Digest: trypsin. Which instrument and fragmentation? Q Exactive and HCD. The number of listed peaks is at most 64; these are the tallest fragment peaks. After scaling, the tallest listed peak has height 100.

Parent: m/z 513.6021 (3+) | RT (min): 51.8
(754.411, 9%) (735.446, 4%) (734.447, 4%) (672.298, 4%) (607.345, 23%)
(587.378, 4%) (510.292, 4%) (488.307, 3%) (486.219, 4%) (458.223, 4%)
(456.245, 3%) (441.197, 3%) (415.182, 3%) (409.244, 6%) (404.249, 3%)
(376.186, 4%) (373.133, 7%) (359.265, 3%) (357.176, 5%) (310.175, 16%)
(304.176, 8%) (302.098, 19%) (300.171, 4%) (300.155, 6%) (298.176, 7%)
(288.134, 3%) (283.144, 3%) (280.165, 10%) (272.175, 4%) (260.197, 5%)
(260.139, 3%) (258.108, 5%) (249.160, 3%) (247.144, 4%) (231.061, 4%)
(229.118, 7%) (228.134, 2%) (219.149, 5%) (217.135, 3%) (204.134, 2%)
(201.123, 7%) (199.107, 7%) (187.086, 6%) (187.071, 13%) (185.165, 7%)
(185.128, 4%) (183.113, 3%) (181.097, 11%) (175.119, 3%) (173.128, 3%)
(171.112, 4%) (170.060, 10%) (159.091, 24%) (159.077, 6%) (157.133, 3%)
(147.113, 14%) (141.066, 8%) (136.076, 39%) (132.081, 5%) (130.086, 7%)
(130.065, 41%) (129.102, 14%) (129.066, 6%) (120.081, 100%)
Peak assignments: y1 = 147.113, y2 = 310.175, y3 = 409.244, y4 = 510.292, y5 = 607.345, y5^2 = 304.176, y6 = 754.411, b2 = 187.071, b3 = 302.098, b4 = 373.133, b5 = 486.219, b6 = 672.298, y1-18 = 129.102, y1-17 = 130.086, a2 = 159.077, a5 = 458.223, internal AL-28 = 157.133, internal PT-28 = 171.112, internal TV-28 = 173.128, internal PT-18 = 181.097, internal TV-18 = 183.113, internal AL = 185.128, internal PT = 199.107, internal TV = 201.123, internal DD = 231.061, internal LW-28 = 272.175, internal PTV-18 = 280.165, internal PTV = 298.176, internal DAL = 300.155, internal LW = 300.171, internal DDAL = 415.182, imm. F = 120.081, imm. Y = 136.076, imm. W = 159.091
Best match: ADDALWLFPTVYK
ID confidence: very high
Theoretical neutral mass: 1537.7817 Da
Precursor mass error: +1.8 ppm
Matched intensity: 71%
Cleavages seen: 11 of 12
Precursor neutral mass: 1537.784 Da
Looks chimeric with: IVGAEVAYFVEVLK/3 at m/z 512.96, with y2 = 260.197, y3 = 359.265, y4 = 488.307, y5 = 587.378, y6 = 734.447